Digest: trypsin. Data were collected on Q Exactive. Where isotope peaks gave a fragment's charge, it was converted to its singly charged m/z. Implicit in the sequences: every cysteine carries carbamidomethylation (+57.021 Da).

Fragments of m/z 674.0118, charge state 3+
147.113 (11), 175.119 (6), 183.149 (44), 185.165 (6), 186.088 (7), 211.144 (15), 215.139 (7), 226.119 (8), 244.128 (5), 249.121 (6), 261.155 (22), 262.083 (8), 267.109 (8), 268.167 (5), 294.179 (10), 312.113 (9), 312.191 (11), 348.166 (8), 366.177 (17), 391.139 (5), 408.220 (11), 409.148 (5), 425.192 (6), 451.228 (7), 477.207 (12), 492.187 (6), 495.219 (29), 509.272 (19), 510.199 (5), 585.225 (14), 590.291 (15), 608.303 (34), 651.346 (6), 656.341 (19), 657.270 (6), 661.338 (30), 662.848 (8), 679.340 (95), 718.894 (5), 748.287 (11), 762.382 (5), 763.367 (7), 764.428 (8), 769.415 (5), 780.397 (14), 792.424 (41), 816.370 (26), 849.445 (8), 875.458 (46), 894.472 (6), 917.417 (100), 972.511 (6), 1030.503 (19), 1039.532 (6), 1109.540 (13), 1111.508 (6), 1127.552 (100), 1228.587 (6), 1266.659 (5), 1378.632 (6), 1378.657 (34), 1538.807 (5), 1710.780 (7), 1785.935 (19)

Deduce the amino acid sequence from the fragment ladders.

Converting the precursor at m/z 674.0118 (3+) to neutral mass gives 2019.014 Da.

y series, C-terminal end first, starting from the mass of water plus a proton (19.018):
y1 147.113: +128.095 = K
y2 261.155: +114.042 = N
y3 408.220: +147.065 = F
y4 509.272: +101.052 = T
y5 656.341: +147.069 = F
y6 816.370: +160.029 = C(+57.02)
y7 917.417: +101.047 = T
y8 1030.503: +113.086 = L/I
y9 1127.552: +97.049 = P
Last y -> MH+ (whole peptide): 892.47 = a gap, left open

We read the b series from the N-terminus, starting from a proton (1.007):
b 366.177: +365.170 = a gap, left open
b 495.219: +129.042 = E
b 608.303: +113.084 = L/I
b 679.340: +71.037 = A
b 792.424: +113.084 = L/I

Joining the ladders at b 792.424 and y 1127.552: 101.05 = T

These steps get as far as [365.170]ELALTPLTCFTFNK, leaving the gaps open. Any L could be I.

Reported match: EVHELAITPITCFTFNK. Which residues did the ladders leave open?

EVH weighs 365.170, for the gap of 365.170.
Total: 2019.014 Da calculated, 2019.014 Da from the precursor.

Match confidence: 0.99
Peak labels: 147.113: y1, 261.155: y2, 408.220: y3, 509.272: y4, 656.341: y5, 816.370: y6, 917.417: y7, 1030.503: y8, 1127.552: y9, 366.177: b3, 495.219: b4, 608.303: b5, 679.340: b6, 792.424: b7, 244.128: y2-NH3, 1109.540: y9-H2O, 348.166: b3-H2O, 477.207: b4-H2O, 590.291: b5-H2O, 875.458: b8-H2O, 972.511: b9-H2O, 651.346: a6, 764.428: a7, 183.149: int PI-CO, 211.144: int PI, 215.139: int IT, 249.121: int FT, 262.083: int TC, 267.109: int HE, 294.179: int ITP-H2O, 312.191: int ITP, 451.228: int HELA, 510.199: int TCFT